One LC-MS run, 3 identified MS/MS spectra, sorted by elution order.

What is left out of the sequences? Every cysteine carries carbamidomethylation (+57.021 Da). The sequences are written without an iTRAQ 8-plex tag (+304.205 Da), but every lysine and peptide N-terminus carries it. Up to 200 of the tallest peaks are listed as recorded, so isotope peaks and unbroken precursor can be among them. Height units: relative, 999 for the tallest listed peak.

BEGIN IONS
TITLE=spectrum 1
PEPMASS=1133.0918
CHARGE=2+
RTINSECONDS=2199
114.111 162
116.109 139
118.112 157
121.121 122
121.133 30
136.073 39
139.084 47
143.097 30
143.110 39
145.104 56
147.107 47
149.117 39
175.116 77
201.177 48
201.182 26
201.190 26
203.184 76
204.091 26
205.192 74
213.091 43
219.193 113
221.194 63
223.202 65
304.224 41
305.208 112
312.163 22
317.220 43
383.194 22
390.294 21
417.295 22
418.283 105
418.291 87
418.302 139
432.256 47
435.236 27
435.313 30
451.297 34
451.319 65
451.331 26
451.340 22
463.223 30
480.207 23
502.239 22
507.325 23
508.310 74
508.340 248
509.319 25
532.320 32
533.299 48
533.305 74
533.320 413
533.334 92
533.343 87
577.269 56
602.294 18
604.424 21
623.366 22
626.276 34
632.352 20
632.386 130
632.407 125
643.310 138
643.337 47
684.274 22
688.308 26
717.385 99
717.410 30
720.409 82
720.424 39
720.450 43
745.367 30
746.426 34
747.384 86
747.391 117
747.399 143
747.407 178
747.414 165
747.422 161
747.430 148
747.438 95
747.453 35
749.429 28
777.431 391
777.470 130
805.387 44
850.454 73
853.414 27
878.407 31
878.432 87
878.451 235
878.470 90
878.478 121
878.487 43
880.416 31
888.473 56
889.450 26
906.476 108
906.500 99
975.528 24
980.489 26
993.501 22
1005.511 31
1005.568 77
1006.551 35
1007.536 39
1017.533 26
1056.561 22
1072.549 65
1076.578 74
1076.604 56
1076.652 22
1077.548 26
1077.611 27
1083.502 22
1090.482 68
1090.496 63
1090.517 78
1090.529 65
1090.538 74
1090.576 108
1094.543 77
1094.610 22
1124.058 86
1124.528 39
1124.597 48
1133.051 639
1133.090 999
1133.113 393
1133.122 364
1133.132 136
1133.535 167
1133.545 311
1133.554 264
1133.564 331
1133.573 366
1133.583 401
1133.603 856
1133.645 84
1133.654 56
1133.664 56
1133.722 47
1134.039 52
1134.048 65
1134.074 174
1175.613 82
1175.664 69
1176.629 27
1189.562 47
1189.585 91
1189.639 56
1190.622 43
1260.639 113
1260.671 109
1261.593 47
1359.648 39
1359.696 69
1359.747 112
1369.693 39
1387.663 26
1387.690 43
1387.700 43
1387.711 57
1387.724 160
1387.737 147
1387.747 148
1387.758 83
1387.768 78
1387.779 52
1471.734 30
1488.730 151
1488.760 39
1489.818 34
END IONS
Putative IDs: {"LDVDMPDVAVEGPDGK": 0.99}
Share of listed intensity explained: 28%
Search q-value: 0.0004
Protein's organism: Felis catus
Marked peaks: y1 451.319; y2 508.340; y3 623.366; y4 720.424; y5 777.431; y6 906.476; y7 1005.568; y8 1076.578; y9 1175.664; y11 1387.737; b1 418.302; b2 533.320; b3 632.386; b4 747.422; b5 878.451; b6 975.528; b7 1090.538; b8 1189.585; b9 1260.639; b10 1359.696; b11 1488.760; y6-H2O 888.473; y6-NH3 889.450; b7-H2O 1072.549; a1 390.294; p-NH3++ 1124.597; p++ 1133.090; int PDVA 383.194; reporter ion 114.111; reporter ion 116.109; reporter ion 118.112; reporter ion 121.121

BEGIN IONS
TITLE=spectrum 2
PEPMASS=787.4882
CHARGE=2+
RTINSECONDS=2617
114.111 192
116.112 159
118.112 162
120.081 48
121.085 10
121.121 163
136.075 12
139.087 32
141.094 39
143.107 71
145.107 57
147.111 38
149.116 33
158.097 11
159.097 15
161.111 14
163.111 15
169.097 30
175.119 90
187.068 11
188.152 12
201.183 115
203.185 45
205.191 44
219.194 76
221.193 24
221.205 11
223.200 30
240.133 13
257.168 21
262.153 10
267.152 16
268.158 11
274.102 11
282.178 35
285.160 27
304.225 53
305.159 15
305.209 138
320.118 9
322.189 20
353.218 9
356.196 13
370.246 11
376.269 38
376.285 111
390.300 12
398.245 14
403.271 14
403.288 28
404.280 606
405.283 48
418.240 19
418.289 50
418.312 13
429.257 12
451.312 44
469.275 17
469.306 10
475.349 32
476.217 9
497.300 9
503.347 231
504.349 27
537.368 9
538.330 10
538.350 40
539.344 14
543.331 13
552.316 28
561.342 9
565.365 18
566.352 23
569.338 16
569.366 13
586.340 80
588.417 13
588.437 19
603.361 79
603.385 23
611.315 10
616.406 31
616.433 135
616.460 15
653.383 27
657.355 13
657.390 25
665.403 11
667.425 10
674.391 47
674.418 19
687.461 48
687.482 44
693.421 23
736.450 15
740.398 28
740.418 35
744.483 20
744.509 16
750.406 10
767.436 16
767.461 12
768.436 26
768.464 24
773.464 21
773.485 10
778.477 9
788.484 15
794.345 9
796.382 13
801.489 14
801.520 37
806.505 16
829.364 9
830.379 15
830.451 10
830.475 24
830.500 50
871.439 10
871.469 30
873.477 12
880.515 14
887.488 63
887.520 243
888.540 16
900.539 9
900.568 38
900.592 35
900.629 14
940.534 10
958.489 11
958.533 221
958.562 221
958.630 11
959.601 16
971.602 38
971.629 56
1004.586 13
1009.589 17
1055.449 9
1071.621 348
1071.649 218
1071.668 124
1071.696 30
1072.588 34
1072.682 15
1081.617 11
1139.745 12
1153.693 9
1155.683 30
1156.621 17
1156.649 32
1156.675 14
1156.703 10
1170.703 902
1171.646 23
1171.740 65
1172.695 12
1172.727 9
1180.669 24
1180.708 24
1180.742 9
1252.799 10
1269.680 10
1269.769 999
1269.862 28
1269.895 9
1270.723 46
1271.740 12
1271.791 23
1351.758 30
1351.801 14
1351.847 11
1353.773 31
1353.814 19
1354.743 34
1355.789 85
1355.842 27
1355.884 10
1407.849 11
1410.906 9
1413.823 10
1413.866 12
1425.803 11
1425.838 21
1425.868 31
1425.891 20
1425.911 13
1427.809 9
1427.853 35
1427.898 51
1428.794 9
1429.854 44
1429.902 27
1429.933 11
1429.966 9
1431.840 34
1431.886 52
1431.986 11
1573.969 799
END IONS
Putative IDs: {"VVLAGGVAPALFR": 0.99}
Share of listed intensity explained: 49%
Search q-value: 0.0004
Protein's organism: Felis catus
Marked peaks: y1 175.119; y2 322.189; y5 603.361; y6 674.391; y7 773.464; y8 830.500; y9 887.520; y10 958.533; y11 1071.621; y12 1170.703; b1 404.280; b2 503.347; b3 616.433; b4 687.461; b5 744.483; b6 801.520; b7 900.592; b8 971.629; b11 1252.799; y2-NH3 305.159; y3-NH3 418.240; y5-NH3 586.340; y12-NH3 1153.693; a1 376.285; a2 475.349; a3 588.437; p-H2O++ 778.477; p 1573.969; int AP 169.097; int APA 240.133; int APAL 353.218; reporter ion 114.111; reporter ion 116.112; reporter ion 118.112; reporter ion 121.121; b1 isotope 405.283; b2 isotope 504.349

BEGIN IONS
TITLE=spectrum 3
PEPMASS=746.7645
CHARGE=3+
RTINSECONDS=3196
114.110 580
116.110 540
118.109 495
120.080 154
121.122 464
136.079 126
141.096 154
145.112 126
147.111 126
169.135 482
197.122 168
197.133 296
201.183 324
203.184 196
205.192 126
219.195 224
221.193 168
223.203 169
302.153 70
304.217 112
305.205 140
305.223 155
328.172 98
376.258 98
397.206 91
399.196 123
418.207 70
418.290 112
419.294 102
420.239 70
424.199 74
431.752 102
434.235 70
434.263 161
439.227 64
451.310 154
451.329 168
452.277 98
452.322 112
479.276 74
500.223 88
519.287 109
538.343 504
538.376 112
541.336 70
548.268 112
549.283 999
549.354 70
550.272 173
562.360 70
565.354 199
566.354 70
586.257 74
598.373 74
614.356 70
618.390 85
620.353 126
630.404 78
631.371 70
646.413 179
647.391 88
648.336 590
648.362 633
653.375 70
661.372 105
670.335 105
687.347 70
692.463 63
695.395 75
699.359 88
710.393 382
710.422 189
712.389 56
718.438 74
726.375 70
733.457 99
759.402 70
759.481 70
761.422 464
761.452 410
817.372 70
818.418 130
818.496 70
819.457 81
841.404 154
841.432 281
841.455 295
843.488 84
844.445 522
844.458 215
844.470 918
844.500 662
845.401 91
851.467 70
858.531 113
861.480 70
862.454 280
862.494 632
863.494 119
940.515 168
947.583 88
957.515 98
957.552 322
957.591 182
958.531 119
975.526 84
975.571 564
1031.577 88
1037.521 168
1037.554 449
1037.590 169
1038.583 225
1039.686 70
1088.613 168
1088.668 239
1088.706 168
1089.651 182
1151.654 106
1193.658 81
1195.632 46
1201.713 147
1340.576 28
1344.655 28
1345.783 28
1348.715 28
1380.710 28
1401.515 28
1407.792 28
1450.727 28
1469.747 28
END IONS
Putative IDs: {"EDVLTLLLPVMGDSK": 0.99}
Share of listed intensity explained: 41%
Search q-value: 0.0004
Protein's organism: Felis catus
Marked peaks: y1 451.310; y2 538.343; y3 653.375; y4 710.393; y5 841.432; y6 940.515; y7 1037.554; y7++ 519.287; b1 434.263; b2 549.283; b3 648.362; b4 761.422; b5 862.494; b6 975.571; b7 1088.668; b8 1201.713; b5-H2O 844.470; b6-H2O 957.552; a3 620.353; int PVM 328.172; reporter ion 114.110; reporter ion 116.110; reporter ion 118.109; reporter ion 121.122; b5 isotope 863.494

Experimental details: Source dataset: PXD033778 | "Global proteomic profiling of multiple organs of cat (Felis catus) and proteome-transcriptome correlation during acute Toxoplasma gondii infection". Derived from Felis catus. Recorded for this sample: time: 7 days post-infection. Proteins were cut into peptides with trypsin. The measurements were made on TripleTOF 5600.